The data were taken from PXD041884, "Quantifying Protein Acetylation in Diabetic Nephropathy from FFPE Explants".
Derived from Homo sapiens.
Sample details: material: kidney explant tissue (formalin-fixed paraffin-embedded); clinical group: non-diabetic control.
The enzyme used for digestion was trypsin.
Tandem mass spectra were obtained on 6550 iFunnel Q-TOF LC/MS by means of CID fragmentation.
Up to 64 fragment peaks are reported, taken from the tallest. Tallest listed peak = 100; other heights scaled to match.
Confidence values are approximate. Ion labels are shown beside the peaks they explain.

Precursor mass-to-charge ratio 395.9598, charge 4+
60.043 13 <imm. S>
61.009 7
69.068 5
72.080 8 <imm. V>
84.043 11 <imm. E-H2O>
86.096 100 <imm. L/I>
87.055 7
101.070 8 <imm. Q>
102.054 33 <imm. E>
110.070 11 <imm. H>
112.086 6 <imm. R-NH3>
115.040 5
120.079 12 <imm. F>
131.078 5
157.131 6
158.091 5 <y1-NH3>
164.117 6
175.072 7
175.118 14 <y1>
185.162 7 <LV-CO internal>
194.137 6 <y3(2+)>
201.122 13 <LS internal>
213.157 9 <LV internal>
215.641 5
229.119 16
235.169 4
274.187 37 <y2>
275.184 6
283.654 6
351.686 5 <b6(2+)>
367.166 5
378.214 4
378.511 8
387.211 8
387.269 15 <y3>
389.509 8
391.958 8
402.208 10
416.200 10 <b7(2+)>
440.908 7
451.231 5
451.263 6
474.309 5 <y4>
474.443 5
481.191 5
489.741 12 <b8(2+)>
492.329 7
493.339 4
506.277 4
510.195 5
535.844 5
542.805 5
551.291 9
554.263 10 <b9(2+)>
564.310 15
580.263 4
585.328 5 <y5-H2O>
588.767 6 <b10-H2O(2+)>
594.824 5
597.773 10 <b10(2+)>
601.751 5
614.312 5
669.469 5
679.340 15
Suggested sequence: HVQLSHEFESLVR
Conf.: secure
Modifications: none
Molecular formula: C70H109N21O21
Share of listed intensity explained: 59%
Cleavages seen: 7 of 12
Measured neutral mass: 1579.810 Da
Order not shown by the fragments: H1-H6